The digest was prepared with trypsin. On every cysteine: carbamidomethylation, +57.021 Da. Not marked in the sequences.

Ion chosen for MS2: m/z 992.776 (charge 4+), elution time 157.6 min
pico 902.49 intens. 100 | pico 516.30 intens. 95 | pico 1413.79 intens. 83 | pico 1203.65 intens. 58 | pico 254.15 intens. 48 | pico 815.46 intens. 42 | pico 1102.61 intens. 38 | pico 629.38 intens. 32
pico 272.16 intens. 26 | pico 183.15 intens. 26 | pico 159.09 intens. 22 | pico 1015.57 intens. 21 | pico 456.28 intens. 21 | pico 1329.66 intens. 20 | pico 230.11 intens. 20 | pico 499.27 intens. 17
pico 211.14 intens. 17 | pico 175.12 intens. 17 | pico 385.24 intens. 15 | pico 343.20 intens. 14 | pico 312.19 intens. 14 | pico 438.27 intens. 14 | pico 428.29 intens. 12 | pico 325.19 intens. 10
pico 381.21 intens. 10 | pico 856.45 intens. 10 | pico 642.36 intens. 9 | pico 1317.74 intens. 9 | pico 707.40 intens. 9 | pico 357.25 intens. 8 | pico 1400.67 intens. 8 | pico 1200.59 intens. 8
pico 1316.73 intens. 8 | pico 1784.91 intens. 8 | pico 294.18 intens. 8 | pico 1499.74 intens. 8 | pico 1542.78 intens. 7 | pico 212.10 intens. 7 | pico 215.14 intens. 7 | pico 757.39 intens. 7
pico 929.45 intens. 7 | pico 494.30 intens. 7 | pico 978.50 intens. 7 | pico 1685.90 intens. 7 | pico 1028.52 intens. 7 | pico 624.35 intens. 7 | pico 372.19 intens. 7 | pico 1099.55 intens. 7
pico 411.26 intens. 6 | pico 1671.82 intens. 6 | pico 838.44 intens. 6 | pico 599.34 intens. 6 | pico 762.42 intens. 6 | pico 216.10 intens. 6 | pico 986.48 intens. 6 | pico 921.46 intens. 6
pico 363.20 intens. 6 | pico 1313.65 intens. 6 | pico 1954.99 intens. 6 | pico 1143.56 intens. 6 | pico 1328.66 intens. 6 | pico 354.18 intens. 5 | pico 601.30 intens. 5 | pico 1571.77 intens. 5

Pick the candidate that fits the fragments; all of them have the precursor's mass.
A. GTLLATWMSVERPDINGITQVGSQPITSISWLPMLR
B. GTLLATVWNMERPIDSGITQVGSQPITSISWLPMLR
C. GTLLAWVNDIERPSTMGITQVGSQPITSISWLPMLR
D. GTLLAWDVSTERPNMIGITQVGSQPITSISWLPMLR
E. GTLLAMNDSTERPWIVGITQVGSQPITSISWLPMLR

Which one? D, GTLLAWDVSTERPNMIGITQVGSQPITSISWLPMLR.

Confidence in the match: 99%
Assignments: y1 = 175.12 | y4 = 516.30 | y5 = 629.38 | y6 = 815.46 | y7 = 902.49 | y8 = 1015.57 | y9 = 1102.61 | y10 = 1203.65 | y11 = 1316.73 | y12 = 1413.79 | y12 2+ = 707.40 | y15 = 1685.90 | b3 = 272.16 | b4 = 385.24 | b5 = 456.28 | b6 = 642.36 | b7 = 757.39 | b8 = 856.45 | b12 = 1329.66 | b15 = 1671.82 | b16 = 1784.91 | b17 2+ = 921.46 | b18 = 1954.99 | b19 2+ = 1028.52 | y4-NH3 = 499.27 | y13-H2O 2+ = 762.42 | b3-H2O = 254.15 | b5-H2O = 438.27 | b6-H2O = 624.35 | b8-H2O = 838.44 | a4 = 357.25 | a5 = 428.29 | internal PI-CO = 183.15 | internal PI = 211.14 | internal PN = 212.10 | internal TL = 215.14 | internal SQ = 216.10 | internal TQ = 230.11 | internal PIT-H2O = 294.18 | internal PIT = 312.19 | internal ITQ-H2O = 325.19 | internal ITQ = 343.20 | internal QVGS = 372.19 | internal PITSIS = 599.34 | W immonium = 159.09 | y11 isotope = 1317.74